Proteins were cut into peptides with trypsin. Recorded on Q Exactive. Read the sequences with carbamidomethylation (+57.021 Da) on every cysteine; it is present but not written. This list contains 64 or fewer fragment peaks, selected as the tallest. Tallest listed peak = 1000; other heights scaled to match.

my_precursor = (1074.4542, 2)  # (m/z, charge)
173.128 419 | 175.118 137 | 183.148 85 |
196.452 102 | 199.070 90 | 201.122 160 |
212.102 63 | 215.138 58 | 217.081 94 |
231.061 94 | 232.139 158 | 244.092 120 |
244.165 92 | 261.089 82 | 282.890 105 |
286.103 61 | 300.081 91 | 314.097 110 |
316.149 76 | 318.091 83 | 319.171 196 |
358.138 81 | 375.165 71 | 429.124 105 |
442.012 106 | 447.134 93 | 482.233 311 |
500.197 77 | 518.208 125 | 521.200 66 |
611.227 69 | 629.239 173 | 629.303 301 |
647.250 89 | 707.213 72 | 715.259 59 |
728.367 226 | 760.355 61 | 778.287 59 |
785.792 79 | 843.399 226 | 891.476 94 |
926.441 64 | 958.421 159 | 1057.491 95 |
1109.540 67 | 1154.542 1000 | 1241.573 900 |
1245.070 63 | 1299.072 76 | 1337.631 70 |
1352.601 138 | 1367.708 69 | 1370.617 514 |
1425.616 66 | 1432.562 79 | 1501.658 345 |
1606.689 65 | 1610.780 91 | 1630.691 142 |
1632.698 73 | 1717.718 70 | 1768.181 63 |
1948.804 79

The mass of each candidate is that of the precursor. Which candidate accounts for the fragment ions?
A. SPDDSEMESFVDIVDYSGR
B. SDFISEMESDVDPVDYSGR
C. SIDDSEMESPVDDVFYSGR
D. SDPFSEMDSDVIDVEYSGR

C.

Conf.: 99%
Annotated peaks:
* 173.128 = a2+
* 175.118 = y1+
* 199.070 = internal-SE-H2O
* 201.122 = b2+
* 217.081 = internal-SE
* 231.061 = internal-DD
* 232.139 = y2+
* 261.089 = internal-EM
* 300.081 = internal-DDS-H2O
* 316.149 = b3+
* 318.091 = internal-DDS
* 319.171 = y3+
* 447.134 = internal-DDSE
* 482.233 = y4+
* 500.197 = b5-H2O+
* 518.208 = b5+
* 629.239 = b6-H2O+
* 629.303 = y5+
* 647.250 = b6+
* 728.367 = y6+
* 778.287 = b7+
* 843.399 = y7+
* 958.421 = y8+
* 1057.491 = y9+
* 1154.542 = y10+
* 1241.573 = y11+
* 1352.601 = y12-H2O+
* 1370.617 = y12+
* 1501.658 = y13+
* 1630.691 = y14+
* 1717.718 = y15+